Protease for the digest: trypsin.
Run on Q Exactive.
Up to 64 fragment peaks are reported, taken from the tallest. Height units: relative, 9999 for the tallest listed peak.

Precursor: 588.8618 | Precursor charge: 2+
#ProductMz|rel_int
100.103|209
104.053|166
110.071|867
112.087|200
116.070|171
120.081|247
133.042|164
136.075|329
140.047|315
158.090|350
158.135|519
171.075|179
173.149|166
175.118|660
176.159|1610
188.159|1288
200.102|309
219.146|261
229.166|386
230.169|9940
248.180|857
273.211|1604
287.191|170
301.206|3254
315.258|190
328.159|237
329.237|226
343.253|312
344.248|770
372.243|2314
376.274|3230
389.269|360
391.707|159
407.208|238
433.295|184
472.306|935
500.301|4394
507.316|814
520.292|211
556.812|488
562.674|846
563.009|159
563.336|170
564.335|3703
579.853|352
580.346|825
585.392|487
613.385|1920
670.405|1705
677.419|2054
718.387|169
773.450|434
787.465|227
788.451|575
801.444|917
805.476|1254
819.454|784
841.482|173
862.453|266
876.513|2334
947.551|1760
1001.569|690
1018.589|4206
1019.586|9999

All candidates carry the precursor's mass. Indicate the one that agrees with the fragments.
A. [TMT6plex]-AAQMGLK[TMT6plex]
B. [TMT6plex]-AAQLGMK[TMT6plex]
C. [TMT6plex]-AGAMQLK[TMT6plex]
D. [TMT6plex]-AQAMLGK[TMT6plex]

Choice B, [TMT6plex]-AAQLGMK[TMT6plex].

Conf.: firm, 99%
Fragment matches:
104.053 → Imm-M
200.102 → int. AQ
230.169 → tag ion
273.211 → a1
301.206 → b1
344.248 → a2
372.243 → b2
376.274 → y1
472.306 → a3
500.301 → b3
507.316 → y2
564.335 → y3
579.853 → parent-H2O^2
580.346 → parent-NH3^2
585.392 → a4
613.385 → b4
670.405 → b5
677.419 → y4
773.450 → a6
788.451 → y5-NH3
801.444 → b6
805.476 → y5
876.513 → y6